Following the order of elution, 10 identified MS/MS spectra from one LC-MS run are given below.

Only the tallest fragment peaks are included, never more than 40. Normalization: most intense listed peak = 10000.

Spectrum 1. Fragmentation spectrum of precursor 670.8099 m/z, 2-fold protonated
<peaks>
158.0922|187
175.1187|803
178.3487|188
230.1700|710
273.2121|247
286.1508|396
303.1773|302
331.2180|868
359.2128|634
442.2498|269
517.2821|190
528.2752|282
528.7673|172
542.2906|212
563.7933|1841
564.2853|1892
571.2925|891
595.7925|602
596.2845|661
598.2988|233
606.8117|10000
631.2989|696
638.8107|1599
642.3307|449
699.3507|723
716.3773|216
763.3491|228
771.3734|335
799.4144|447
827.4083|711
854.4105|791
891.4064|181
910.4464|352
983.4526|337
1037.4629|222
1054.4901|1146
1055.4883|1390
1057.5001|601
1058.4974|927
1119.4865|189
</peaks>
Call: [TMT6plex]-EM[Oxidation]EQQM[Oxidation]QR
Est. probability: 90%
Elemental formula: C49[13C]4H90N15[15N]O20S2
Calculated monoisotopic mass: 1339.6063 Da
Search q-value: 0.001
Organism: Homo sapiens
Neutral mass: 1339.605 Da
Ion assignments: 158.0922 = y1-NH3; 175.1187 = y1; 230.1700 = intact tag; 286.1508 = y2-NH3; 303.1773 = y2; 331.2180 = a1; 359.2128 = b1; 442.2498 = b2-CH4SO; 571.2925 = b3-CH4SO; 638.8107 = p-CH4SO^2; 642.3307 = y5-CH4SO; 699.3507 = b4-CH4SO; 763.3491 = b4; 771.3734 = y6-CH4SO; 827.4083 = b5-CH4SO; 891.4064 = b5

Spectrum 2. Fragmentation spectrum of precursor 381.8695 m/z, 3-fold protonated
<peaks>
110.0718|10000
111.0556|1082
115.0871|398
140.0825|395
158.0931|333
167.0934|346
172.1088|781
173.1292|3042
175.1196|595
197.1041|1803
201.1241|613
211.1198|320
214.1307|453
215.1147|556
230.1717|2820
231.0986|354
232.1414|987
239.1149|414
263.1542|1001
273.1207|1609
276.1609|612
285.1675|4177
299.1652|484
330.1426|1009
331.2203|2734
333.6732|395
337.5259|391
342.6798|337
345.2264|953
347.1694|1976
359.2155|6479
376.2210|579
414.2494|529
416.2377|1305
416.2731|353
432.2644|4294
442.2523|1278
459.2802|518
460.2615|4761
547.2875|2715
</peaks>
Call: [TMT6plex]-ETHSIGRD
Est. probability: 95%
Elemental formula: C44[13C]4H79N14[15N]O17
Calculated monoisotopic mass: 1142.5883 Da
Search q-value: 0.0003
Organism: Homo sapiens
Neutral mass: 1142.587 Da
Ion assignments: 110.0718 = immonium H; 173.1292 = internal-SI-CO; 201.1241 = internal-SI; 211.1198 = internal-TH-CO; 214.1307 = internal-GR; 230.1717 = intact tag; 239.1149 = internal-TH; 273.1207 = y2-NH3; 299.1652 = b3^2; 330.1426 = y3-NH3; 331.2203 = a1; 333.6732 = b4-H2O^2; 342.6798 = b4^2; 347.1694 = y3; 359.2155 = b1; 414.2494 = internal-SIGR; 432.2644 = a2; 442.2523 = b2-H2O; 460.2615 = b2; 547.2875 = y5

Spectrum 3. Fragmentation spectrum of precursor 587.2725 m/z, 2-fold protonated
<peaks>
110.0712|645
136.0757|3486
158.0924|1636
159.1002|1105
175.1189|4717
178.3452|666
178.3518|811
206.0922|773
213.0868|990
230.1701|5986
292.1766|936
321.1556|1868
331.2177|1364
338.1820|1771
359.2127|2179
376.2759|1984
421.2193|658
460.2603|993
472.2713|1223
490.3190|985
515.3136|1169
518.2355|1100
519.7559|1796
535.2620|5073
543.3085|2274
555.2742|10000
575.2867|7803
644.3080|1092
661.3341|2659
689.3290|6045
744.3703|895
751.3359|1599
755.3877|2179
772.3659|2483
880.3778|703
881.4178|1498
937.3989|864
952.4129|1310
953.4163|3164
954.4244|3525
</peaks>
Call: [TMT6plex]-ETDNM[Oxidation]YR
Est. probability: 99%
Elemental formula: C45[13C]4H77N12[15N]O18S
Calculated monoisotopic mass: 1172.5335 Da
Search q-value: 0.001
Neutral mass: 1172.530 Da
Ion assignments: 136.0757 = immonium Y; 158.0924 = y1-NH3; 175.1189 = y1; 230.1701 = intact tag; 321.1556 = y2-NH3; 331.2177 = a1; 338.1820 = y2; 359.2127 = b1; 421.2193 = y3-CH4SO; 460.2603 = b2; 535.2620 = y4-CH4SO; 555.2742 = p-CH4SO^2; 575.2867 = b3; 661.3341 = a4; 689.3290 = b4; 751.3359 = y6-CH4SO; 772.3659 = b5-CH4SO

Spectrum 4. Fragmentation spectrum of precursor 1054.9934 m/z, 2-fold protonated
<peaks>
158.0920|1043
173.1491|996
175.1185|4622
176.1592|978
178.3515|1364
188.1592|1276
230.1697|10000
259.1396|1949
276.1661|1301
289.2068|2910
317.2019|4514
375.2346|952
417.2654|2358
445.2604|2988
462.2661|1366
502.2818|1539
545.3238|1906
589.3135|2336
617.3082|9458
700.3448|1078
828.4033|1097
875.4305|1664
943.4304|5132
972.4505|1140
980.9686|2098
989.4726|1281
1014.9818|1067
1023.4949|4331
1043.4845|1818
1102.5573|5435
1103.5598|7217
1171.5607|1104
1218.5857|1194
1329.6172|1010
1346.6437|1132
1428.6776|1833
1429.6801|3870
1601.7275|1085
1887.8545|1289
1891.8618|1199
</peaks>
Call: [TMT6plex]-SQGDM[Oxidation]QDLNGNNQSVTR
Est. probability: 99%
Elemental formula: C79[13C]4H138N27[15N]O34S
Calculated monoisotopic mass: 2107.9755 Da
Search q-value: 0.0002
Neutral mass: 2107.972 Da
Ion assignments: 158.0920 = y1-NH3; 175.1185 = y1; 230.1697 = intact tag; 259.1396 = y2-NH3; 276.1661 = y2; 289.2068 = a1; 317.2019 = b1; 375.2346 = y3; 417.2654 = a2; 445.2604 = b2; 462.2661 = y4; 502.2818 = b3; 589.3135 = a4; 617.3082 = b4; 700.3448 = b5-CH4SO; 828.4033 = b6-CH4SO; 875.4305 = y8; 943.4304 = b7-CH4SO; 972.4505 = y9-NH3; 989.4726 = y9; 1102.5573 = y10; 1103.5598 = y10 isotope; 1428.6776 = y13-CH4SO

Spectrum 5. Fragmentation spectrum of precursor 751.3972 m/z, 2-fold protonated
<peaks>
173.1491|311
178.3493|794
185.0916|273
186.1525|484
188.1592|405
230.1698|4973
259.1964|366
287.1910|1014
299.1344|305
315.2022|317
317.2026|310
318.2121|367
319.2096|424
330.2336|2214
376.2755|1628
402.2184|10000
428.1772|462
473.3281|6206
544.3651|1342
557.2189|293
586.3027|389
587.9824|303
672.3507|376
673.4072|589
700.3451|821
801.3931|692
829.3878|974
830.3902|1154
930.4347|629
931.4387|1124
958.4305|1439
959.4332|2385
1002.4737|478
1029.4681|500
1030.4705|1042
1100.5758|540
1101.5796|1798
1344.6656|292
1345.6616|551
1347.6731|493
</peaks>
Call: [TMT6plex]-GDPSNEEAPK[TMT6plex]
Est. probability: 99%
Elemental formula: C58[13C]8H106N14[15N]2O23
Calculated monoisotopic mass: 1500.7826 Da
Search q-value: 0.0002
Organism: Homo sapiens
Neutral mass: 1500.780 Da
Ion assignments: 185.0916 = internal-PS; 230.1698 = intact tag; 259.1964 = a1; 287.1910 = b1; 299.1344 = internal-PSN; 376.2755 = y1; 402.2184 = b2; 428.1772 = internal-PSNE; 473.3281 = y2; 544.3651 = y3; 557.2189 = internal-PSNEE; 586.3027 = b4; 672.3507 = a5; 673.4072 = y4; 700.3451 = b5; 801.3931 = a6; 829.3878 = b6; 930.4347 = a7; 958.4305 = b7; 1029.4681 = b8; 1100.5758 = y8

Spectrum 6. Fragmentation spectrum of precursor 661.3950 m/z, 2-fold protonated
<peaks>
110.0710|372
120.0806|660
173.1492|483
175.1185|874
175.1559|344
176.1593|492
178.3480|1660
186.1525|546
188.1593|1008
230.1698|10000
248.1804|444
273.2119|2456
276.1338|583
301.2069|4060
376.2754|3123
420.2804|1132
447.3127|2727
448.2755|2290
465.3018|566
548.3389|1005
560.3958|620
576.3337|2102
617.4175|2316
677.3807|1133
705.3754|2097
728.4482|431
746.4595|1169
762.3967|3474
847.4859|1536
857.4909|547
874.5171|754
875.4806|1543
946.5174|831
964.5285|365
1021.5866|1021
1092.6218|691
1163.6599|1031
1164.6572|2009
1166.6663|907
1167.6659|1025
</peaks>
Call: [TMT6plex]-AFQEGIAK[TMT6plex]
Est. probability: 99%
Elemental formula: C55[13C]8H102N12[15N]2O16
Calculated monoisotopic mass: 1320.7807 Da
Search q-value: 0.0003
Neutral mass: 1320.775 Da
Ion assignments: 120.0806 = immonium F; 230.1698 = intact tag; 273.2119 = a1; 276.1338 = internal-FQ; 301.2069 = b1; 376.2754 = y1; 420.2804 = a2; 447.3127 = y2; 448.2755 = b2; 548.3389 = a3; 560.3958 = y3; 576.3337 = b3; 617.4175 = y4; 677.3807 = a4; 705.3754 = b4; 728.4482 = y5-H2O; 746.4595 = y5; 762.3967 = b5; 847.4859 = a6; 857.4909 = y6-NH3; 874.5171 = y6; 875.4806 = b6; 946.5174 = b7; 1021.5866 = y7

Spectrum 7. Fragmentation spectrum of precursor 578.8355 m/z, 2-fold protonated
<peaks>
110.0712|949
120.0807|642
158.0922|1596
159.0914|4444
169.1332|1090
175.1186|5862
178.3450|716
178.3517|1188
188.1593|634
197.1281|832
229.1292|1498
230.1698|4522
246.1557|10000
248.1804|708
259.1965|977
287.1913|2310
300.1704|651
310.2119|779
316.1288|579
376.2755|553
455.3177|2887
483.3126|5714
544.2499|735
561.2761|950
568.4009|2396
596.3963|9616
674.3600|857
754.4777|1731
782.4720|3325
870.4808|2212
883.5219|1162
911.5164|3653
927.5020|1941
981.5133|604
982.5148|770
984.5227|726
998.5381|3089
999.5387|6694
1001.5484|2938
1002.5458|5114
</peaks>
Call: [TMT6plex]-GPVLWEAR
Est. probability: 99%
Elemental formula: C51[13C]4H86N13[15N]O13
Calculated monoisotopic mass: 1155.6603 Da
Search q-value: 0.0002
Neutral mass: 1155.656 Da
Ion assignments: 158.0922 = y1-NH3; 159.0914 = immonium W; 169.1332 = internal-PV-CO; 175.1186 = y1; 197.1281 = internal-PV; 229.1292 = y2-NH3; 230.1698 = intact tag; 246.1557 = y2; 259.1965 = a1; 287.1913 = b1; 300.1704 = internal-LW; 310.2119 = internal-PVL; 316.1288 = internal-WE; 455.3177 = a3; 483.3126 = b3; 544.2499 = y4-NH3; 561.2761 = y4; 568.4009 = a4; 596.3963 = b4; 674.3600 = y5; 754.4777 = a5; 782.4720 = b5; 870.4808 = y7; 883.5219 = a6; 911.5164 = b6

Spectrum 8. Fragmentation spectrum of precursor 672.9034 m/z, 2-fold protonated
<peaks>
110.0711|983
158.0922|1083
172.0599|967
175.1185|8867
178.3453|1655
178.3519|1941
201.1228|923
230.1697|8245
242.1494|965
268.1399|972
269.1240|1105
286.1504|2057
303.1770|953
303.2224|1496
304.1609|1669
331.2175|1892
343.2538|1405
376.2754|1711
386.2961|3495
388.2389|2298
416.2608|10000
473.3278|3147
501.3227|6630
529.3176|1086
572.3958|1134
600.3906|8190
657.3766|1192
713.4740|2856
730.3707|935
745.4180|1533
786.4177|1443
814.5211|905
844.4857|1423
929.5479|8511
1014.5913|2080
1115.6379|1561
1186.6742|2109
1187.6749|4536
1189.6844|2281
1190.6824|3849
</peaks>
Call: [TMT6plex]-TGLVLTDIQR
Est. probability: 99%
Elemental formula: C56[13C]4H106N15[15N]O18
Calculated monoisotopic mass: 1343.7976 Da
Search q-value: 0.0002
Organism: Homo sapiens
Neutral mass: 1343.792 Da
Ion assignments: 158.0922 = y1-NH3; 175.1185 = y1; 230.1697 = intact tag; 242.1494 = internal-IQ; 286.1504 = y2-NH3; 303.1770 = y2; 303.2224 = a1; 331.2175 = b1; 388.2389 = b2; 416.2608 = y3; 473.3278 = a3; 501.3227 = b3; 572.3958 = a4; 600.3906 = b4; 713.4740 = b5; 745.4180 = y6; 814.5211 = b6; 844.4857 = y7; 929.5479 = b7; 1014.5913 = y9

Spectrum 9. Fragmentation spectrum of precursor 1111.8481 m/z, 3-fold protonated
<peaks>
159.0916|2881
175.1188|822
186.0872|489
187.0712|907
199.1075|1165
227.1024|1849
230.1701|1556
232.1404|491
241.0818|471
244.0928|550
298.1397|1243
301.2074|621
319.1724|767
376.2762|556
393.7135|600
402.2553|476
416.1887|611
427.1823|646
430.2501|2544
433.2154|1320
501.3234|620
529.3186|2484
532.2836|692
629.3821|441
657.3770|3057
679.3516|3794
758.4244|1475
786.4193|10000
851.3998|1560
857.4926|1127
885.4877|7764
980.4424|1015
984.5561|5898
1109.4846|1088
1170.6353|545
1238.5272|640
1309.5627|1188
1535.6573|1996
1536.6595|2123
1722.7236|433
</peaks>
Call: [TMT6plex]-AEVQEVVWGEGAGAGEPEAEEEGDFVNSGR
Est. probability: 99%
Elemental formula: C139[13C]4H214N37[15N]O54
Calculated monoisotopic mass: 3332.5272 Da
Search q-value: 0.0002
Organism: Homo sapiens
Neutral mass: 3332.522 Da
Ion assignments: 159.0916 = immonium W; 175.1188 = y1; 186.0872 = internal-GAG; 187.0712 = internal-GE; 199.1075 = internal-EP-CO; 227.1024 = internal-EP; 230.1701 = intact tag; 232.1404 = y2; 244.0928 = internal-GEG; 298.1397 = internal-PEA; 301.2074 = b1; 319.1724 = y3; 402.2553 = a2; 416.1887 = y4-NH3; 427.1823 = internal-EPEA; 430.2501 = b2; 433.2154 = y4; 501.3234 = a3; 529.3186 = b3; 532.2836 = y5; 629.3821 = a4; 657.3770 = b4; 679.3516 = y6; 758.4244 = a5; 786.4193 = b5; 851.3998 = y8; 857.4926 = a6; 885.4877 = b6; 980.4424 = y9; 984.5561 = b7; 1109.4846 = y10; 1170.6353 = b8; 1238.5272 = y11; 1309.5627 = y12; 1535.6573 = y14; 1536.6595 = y14 isotope

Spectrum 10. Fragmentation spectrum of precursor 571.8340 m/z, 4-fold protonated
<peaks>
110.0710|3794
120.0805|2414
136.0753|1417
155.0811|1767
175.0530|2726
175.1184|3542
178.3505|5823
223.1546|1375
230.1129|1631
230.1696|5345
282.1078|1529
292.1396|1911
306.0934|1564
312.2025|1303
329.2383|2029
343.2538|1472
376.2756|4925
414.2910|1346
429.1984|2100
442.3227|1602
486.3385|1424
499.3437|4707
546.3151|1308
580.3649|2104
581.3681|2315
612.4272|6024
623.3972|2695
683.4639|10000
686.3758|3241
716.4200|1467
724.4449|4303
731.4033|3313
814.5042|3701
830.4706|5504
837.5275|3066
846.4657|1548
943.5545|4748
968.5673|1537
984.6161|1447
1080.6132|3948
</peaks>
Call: [TMT6plex]-VLGLAMVPGHHIVSIEVQR
Est. probability: 99%
Elemental formula: C100[13C]4H175N28[15N]O26S
Calculated monoisotopic mass: 2283.3088 Da
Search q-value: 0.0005
Neutral mass: 2283.307 Da
Ion assignments: 110.0710 = immonium H; 155.0811 = internal-PG; 175.1184 = y1; 230.1696 = intact tag; 292.1396 = internal-PGH; 329.2383 = b1; 429.1984 = internal-PGHH; 442.3227 = b2; 499.3437 = b3; 612.4272 = b4; 683.4639 = b5; 686.3758 = y12^2; 731.4033 = y6; 814.5042 = b6; 830.4706 = y7; 943.5545 = y8; 1080.6132 = y9

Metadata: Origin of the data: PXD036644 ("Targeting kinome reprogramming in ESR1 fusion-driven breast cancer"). Species in the dataset: Homo sapiens and Mus musculus. The study profiles proteome, phosphoproteome and enriched kinome of estrogen receptor-positive breast cancer patient-derived xenograft tumors, including ESR1 fusion-driven models, to find kinase reprogramming that could be targeted. Tumors were compared in multiplexed TMT experiments with deep fractionation and by targeted kinobead assays. Sample conditions: material: patient-derived xenograft tumor; clinical group: ER-positive breast cancer; fraction: 05. enzyme=trypsin. MS/MS on LTQ Orbitrap, fragmentation by HCD.